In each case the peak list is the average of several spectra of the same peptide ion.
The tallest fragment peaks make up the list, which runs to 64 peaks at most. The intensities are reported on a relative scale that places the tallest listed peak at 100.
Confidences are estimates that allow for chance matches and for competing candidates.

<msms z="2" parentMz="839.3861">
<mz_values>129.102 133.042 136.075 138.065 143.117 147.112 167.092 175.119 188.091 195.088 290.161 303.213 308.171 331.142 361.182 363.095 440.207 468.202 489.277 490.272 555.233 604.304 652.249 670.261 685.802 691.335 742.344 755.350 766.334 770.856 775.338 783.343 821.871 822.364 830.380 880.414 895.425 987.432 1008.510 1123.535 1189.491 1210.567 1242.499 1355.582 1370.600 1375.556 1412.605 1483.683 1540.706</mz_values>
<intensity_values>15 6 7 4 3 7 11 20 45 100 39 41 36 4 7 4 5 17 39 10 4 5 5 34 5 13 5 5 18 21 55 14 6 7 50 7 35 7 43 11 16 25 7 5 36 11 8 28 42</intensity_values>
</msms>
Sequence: HGLC[+57.0215]SDLGFSDADRK - 99%
PTMs: carbamidomethylation on C4
Monoisotopic mass: 1676.7577 Da
Explained intensity: 80%
Source protein: Adenylyl-sulfate kinase (cysC, P0A6J1)
Taxon: Escherichia coli
Stretches of unproven order: G8-F9, A12-D13
Peak labels: 129.102 = y1-H2O, 133.042 = imm C(cam), 147.112 = y1, 167.092 = a2, 195.088 = b2, 290.161 = b3-H2O, 303.213 = y2, 308.171 = b3, 331.142 = int GLC[+57.0215], 363.095 = int C[+57.0215]SD, 440.207 = a4, 468.202 = b4, 489.277 = y4, 555.233 = b5, 604.304 = y5, 652.249 = b6-H2O, 670.261 = b6, 685.802 = y12++, 691.335 = y6, 742.344 = y13++, 755.350 = a7, 766.334 = b14++, 770.856 = y14++, 783.343 = b7, 830.380 = precursor-H2O++, 895.425 = y8, 987.432 = b9, 1008.510 = y9, 1123.535 = y10, 1189.491 = b11, 1210.567 = y11, 1370.600 = y12, 1375.556 = b13, 1483.683 = y13, 1540.706 = y14

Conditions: Sample species: Escherichia coli. Peptides were fragmented with HCD.